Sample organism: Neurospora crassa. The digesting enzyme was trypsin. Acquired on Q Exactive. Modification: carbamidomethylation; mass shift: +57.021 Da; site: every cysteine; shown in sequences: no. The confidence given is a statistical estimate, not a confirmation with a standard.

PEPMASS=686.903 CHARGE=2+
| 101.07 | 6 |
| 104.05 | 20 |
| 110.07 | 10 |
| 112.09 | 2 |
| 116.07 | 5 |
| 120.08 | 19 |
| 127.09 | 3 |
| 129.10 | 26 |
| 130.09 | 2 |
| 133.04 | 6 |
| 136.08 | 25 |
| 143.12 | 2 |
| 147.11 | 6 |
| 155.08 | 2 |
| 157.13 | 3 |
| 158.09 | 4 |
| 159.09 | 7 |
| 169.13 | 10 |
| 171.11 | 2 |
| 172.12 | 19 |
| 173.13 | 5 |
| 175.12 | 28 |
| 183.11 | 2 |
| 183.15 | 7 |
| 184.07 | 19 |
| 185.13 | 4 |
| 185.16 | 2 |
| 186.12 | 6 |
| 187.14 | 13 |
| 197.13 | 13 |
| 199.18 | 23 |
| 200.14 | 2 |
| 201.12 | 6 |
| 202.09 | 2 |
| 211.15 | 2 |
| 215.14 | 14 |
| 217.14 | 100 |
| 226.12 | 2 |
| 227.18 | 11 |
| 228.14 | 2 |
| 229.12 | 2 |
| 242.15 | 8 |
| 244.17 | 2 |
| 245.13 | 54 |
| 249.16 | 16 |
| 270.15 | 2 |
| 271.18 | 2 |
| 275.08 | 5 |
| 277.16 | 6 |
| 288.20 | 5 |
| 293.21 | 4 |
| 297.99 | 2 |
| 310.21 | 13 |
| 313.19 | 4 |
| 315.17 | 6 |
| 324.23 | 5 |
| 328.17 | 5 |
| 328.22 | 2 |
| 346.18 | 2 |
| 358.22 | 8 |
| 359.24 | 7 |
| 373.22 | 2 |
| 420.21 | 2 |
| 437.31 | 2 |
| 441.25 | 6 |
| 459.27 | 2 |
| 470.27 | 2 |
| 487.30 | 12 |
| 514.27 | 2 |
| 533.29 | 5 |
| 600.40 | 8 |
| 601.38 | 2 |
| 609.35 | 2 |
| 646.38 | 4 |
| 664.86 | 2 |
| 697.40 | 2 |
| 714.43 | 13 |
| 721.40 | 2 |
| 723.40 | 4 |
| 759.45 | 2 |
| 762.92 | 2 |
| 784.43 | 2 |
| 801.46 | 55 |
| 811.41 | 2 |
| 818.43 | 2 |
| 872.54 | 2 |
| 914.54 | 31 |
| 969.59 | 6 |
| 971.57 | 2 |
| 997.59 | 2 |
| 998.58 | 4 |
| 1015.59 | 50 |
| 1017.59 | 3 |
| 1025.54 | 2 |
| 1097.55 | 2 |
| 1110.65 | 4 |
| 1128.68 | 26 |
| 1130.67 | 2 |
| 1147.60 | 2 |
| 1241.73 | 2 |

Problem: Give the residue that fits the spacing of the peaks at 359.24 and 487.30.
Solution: That is a gap of 128.06, so it matches glutamine (Q) (residue mass 128.06).

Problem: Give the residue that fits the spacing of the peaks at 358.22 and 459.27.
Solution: The gap is 101.05, which matches threonine (T), residue mass 101.05.

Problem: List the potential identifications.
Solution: MLLTLSNLQALR
How sure: 0.99
Also possible: none in contention

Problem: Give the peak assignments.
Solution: 175.12 [y1], 288.20 [y2], 359.24 [y3], 487.30 [y4], 714.43 [y6], 801.46 [y7], 914.54 [y8], 1015.59 [y9], 1128.68 [y10], 245.13 [b2], 358.22 [b3], 459.27 [b4], 158.09 [y1-17], 271.18 [y2-17], 470.27 [y4-17], 697.40 [y6-17], 784.43 [y7-17], 997.59 [y9-18], 998.58 [y9-17], 1110.65 [y10-18], 441.25 [b4-18], 217.14 [a2], 157.13 [internal-AL-28], 173.13 [internal-LS-28], 183.11 [internal-LS-18], 185.13 [internal-AL], 187.14 [internal-LT-28], 197.13 [internal-LT-18], 199.18 [internal-LL-28], 200.14 [internal-NL-28], 201.12 [internal-LS], 215.14 [internal-LT], 227.18 [internal-LL], 228.14 [internal-NL], 242.15 [internal-LQ], 310.21 [internal-LLT-18], 315.17 [internal-LSN], 328.22 [internal-LLT], 101.07 [immonium Q], 104.05 [immonium M], 112.09 [immonium R-17]